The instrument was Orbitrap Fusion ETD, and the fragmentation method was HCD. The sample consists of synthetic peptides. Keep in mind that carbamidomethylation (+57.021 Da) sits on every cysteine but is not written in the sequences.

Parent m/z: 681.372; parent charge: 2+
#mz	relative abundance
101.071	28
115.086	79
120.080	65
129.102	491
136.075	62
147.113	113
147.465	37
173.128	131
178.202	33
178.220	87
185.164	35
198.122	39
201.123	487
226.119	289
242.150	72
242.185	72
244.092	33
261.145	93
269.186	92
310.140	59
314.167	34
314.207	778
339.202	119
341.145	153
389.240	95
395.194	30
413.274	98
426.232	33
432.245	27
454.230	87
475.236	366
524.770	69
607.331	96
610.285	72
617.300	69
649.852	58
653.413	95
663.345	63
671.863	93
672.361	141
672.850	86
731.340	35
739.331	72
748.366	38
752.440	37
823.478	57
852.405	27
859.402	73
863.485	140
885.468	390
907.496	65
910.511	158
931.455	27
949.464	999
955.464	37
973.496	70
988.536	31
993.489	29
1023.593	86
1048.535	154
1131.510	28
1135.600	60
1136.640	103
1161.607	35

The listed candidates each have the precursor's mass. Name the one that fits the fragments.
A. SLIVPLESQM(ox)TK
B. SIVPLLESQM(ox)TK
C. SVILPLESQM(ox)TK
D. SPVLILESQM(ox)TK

Answer: A
Totals of matched b and y ions: 14 for A, 8 for B, 9 for C and 6 for D.

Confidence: secure, 99%
Fragment annotation: 147.113: y1; 395.194: y3; 610.285: y5; 739.331: y6; 852.405: y7; 949.464: y8; 475.236: y8^2; 1048.535: y9; 524.770: y9^2; 1161.607: y10; 201.123: b2; 314.207: b3; 413.274: b4; 752.440: b7; 129.102: y1-H2O; 885.468: y8-CH4SO; 931.455: y8-H2O; 173.128: a2; 672.361: precursor-H2O^2; 672.850: precursor-NH3^2; 101.071: immonium Q